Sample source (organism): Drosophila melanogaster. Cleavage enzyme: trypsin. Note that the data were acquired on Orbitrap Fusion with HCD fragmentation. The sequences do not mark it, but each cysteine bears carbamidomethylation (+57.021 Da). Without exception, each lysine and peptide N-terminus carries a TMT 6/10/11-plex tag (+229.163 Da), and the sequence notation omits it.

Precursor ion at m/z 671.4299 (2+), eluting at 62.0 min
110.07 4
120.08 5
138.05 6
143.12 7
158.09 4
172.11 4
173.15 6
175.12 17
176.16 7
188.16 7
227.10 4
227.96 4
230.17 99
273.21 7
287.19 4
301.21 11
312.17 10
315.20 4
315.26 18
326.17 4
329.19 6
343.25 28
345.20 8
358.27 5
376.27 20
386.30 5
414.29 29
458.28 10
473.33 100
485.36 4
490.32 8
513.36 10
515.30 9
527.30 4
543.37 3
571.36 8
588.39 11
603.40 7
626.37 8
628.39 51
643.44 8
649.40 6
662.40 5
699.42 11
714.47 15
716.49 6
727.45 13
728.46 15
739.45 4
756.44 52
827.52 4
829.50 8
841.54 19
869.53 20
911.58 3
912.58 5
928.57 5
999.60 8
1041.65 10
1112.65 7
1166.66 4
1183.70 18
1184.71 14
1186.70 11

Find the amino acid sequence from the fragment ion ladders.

The precursor at m/z 671.4299 with charge 2+ has a neutral mass of 1340.845 Da.

y series, reading in from the C-terminus, initial value water plus a proton (19.018):
y1 376.27: +357.25 = K(+229.16)
y2 473.33: +97.06 = P
y4 643.44: +170.11 = a gap (could be A + V, or G + L/I, in either order)
y5 714.47: +71.03 = A
y6 829.50: +115.03 = D
y7 928.57: +99.07 = V
y8 999.60: +71.03 = A
From the final y ion to the full peptide (MH+): 342.25 = L/I with the terminal +229.16

b series | from N-terminus | start H+ (1.007):
b1 343.25: +342.24 = L/I with the terminal +229.16
b2 414.29: +71.04 = A
b3 513.36: +99.07 = V
b4 628.39: +115.03 = D
b5 699.42: +71.03 = A
b6 756.44: +57.02 = G
b7 869.53: +113.09 = L/I
MH+ less water exceeds the last b ion by 454.31, corresponding to a gap (could be K(+229.16) + P, in either order)

The matching sequence is LAVDAGIPK, which has a calculated mass of 1340.843 Da. Caveat: nothing in these steps tells L from I.

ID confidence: high, 99%
Ion assignments:
230.17  cleaved tag
315.26  a1
343.25  b1
358.27  y1-H2O
376.27  y1
386.30  a2
414.29  b2
473.33  y2
485.36  a3
513.36  b3
628.39  b4
643.44  y4
699.42  b5
714.47  y5
756.44  b6
829.50  y6
841.54  a7
869.53  b7
928.57  y7
999.60  y8